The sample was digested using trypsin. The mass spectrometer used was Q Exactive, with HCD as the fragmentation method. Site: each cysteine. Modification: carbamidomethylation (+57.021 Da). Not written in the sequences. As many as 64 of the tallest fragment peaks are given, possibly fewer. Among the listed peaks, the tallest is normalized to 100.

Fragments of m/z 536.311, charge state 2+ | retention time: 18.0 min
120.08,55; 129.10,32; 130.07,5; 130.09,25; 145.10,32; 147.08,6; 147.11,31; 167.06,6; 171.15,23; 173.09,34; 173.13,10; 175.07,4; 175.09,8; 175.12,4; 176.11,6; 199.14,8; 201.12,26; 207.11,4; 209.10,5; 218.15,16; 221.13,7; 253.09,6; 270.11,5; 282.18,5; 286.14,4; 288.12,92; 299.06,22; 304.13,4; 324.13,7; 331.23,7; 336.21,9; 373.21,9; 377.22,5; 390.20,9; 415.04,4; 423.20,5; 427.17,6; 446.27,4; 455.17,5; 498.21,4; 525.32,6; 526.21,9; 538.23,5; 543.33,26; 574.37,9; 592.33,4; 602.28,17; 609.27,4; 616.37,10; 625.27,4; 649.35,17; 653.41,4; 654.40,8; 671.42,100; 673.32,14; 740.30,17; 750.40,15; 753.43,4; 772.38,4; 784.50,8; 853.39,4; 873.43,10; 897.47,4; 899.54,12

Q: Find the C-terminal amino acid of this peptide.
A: Lysine, i.e. K.

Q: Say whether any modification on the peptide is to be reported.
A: No.

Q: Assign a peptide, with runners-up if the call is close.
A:
- TADIPTAVRK (secure, 99%)

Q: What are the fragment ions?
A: 147.11 is y1 | 574.37 is y5 | 671.42 is y6 | 336.21 is y6^2+ | 784.50 is y7 | 899.54 is y8 | 173.09 is b2 | 288.12 is b3 | 129.10 is y1-H2O | 130.09 is y1-NH3 | 653.41 is y6-H2O | 654.40 is y6-NH3 | 270.11 is b3-H2O | 145.10 is a2 | 525.32 is PTAVR internal

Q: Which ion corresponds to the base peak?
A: mz=671.42; ion=y6; description=the last 6 residues (PTAVRK), charge 1+

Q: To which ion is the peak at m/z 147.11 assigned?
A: That peak, m/z 147.11, is y1: the last residue (K), charge 1+.